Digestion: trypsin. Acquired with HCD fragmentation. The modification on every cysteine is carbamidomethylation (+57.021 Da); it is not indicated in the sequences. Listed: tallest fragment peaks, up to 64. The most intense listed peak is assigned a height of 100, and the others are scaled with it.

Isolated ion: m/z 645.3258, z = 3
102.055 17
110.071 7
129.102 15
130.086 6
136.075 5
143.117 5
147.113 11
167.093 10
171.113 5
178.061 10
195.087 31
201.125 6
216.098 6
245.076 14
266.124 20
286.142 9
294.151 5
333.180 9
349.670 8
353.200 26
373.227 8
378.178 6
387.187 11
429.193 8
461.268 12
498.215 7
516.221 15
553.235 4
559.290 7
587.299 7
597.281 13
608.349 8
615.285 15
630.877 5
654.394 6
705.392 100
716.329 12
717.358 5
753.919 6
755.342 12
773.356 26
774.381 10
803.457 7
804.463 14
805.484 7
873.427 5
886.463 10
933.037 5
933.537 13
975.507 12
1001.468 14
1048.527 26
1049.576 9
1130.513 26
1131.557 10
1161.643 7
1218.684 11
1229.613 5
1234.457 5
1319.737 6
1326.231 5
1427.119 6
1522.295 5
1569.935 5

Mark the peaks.
102.055 -> imm(E) | 110.071 -> imm(H) | 129.102 -> y1-H2O | 130.086 -> y1-NH3 | 136.075 -> imm(Y) | 143.117 -> int GL-CO | 147.113 -> y1 | 167.093 -> y3²⁺ | 171.113 -> int GL | 195.087 -> b2 | 201.125 -> int VT | 245.076 -> int DE | 266.124 -> b3 | 286.142 -> int GLD | 333.180 -> y3 | 349.670 -> b7-H2O²⁺ | 353.200 -> y6²⁺ | 378.178 -> b8-H2O²⁺ | 387.187 -> b8²⁺ | 429.193 -> b4 | 461.268 -> y4 | 498.215 -> b5-H2O | 516.221 -> b5 | 559.290 -> int PFKGE | 597.281 -> b6-H2O | 608.349 -> y5 | 615.285 -> b6 | 705.392 -> y6 | 716.329 -> b7 | 755.342 -> b8-H2O | 773.356 -> b8 | 804.463 -> y7 | 1001.468 -> b10 | 1048.527 -> y9 | 1130.513 -> b11

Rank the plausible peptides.
GHAYSVTGLDEVPFKGEK [almost certain]

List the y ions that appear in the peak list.
y1, y3, y4, y5, y6, y7 and y9.

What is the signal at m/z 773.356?
The ion observed at m/z 773.356 is b8. It represents the first 8 residues (GHAYSVTG), charge 1+.

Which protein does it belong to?
Calpain-3 (CAPN3, P20807), residues 333 to 350.